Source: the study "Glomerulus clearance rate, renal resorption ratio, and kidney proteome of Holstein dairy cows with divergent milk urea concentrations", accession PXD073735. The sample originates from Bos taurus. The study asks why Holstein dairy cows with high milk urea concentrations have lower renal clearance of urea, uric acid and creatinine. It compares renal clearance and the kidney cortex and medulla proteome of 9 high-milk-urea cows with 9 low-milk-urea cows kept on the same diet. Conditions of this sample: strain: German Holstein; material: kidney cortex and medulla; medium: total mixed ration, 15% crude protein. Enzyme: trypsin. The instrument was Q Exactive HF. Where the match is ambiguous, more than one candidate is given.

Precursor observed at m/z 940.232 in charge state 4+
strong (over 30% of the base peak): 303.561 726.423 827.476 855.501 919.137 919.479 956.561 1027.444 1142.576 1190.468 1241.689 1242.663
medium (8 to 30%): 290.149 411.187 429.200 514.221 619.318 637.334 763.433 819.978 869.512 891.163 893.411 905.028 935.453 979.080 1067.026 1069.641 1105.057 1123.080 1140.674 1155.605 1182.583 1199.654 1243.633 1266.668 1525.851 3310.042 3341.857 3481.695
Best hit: MDGASGGLGSGDNAPTTEALFVALGAGVTALSHPLLYVK 60%; else none of these 40%
Neutral mass: 3756.899 Da
Annotated peaks:
  726.423 y14-NH3++
  763.433 y15++
  819.978 y16++
  855.501 y17++
  869.512 y7+
  905.028 y18++
  956.561 y8+
  1069.641 y9+
  1140.674 y10+
  1190.468 b14+
  1525.851 y15+